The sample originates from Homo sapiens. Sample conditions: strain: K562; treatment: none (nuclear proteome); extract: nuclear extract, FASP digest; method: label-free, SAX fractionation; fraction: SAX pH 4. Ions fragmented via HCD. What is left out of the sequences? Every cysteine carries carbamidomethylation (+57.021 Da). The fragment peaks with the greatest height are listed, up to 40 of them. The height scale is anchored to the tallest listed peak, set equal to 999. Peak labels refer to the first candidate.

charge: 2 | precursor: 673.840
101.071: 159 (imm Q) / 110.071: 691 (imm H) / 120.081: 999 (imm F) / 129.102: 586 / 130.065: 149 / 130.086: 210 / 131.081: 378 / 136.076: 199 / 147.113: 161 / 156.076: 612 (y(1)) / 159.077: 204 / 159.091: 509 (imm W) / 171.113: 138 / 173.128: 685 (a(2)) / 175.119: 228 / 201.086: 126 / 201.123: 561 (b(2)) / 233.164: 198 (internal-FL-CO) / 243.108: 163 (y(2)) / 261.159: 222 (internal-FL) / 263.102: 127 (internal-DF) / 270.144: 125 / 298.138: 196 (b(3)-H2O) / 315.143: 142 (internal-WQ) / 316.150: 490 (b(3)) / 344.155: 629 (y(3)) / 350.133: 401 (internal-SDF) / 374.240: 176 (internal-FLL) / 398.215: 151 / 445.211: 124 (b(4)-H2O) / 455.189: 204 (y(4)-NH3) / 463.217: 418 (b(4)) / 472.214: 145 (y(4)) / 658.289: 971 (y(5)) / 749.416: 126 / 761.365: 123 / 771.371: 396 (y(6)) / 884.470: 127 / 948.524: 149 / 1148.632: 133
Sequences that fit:
1. LSDFLLWQTSH (secure)
Modifications: none; Monoisotopic mass: 1345.6667 Da; Explained intensity: 74%; Backbone bonds with an ion: 9 of 10; Measured neutral mass: 1345.665 Da; Order not fixed by the main ion series: L1-S2